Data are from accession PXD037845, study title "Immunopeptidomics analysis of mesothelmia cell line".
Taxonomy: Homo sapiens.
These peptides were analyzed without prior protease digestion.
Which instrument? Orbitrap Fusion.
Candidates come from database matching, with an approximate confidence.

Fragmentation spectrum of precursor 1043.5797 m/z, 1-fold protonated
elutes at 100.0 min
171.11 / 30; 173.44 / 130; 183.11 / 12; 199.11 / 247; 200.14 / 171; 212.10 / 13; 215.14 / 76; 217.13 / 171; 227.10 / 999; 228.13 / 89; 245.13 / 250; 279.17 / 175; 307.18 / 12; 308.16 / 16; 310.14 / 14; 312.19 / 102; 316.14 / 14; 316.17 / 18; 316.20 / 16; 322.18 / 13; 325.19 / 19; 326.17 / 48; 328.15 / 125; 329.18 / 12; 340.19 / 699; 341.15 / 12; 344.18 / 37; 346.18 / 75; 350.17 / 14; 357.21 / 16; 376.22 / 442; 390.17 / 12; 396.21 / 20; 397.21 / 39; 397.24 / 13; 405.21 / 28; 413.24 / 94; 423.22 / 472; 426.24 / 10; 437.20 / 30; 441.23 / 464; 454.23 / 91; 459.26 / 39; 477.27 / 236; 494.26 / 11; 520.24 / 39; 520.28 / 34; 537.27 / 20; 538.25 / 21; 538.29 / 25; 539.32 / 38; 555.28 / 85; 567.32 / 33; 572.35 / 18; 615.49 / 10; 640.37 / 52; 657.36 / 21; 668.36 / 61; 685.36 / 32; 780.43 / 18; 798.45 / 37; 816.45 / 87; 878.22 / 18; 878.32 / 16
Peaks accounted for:
340.19	internal IPE
441.23	internal PEIT
376.22	y3
477.27	y4
279.17	y2
200.14	a2
312.19	internal ITP
454.23	b4
228.13	b2
816.45	y7
346.18	internal TPF
668.36	b6
640.37	a6
326.17	internal EIT-H2O
459.26	y4-H2O
539.32	a5
798.45	y7-H2O
344.18	internal EIT
567.32	b5
685.36	internal PEITPF
437.20	b4-NH3
538.29	internal PEITP
325.19	b3
572.35	y5-H2O
322.18	internal IPE-H2O
426.24	a4
Peptide candidates:
1) NIPEITPFL 0.99
Modifications: none | Mass error: +2.4 ppm | Neutral mass: 1042.572 Da | Residues the ladder does not order: N1-I2, F8-L9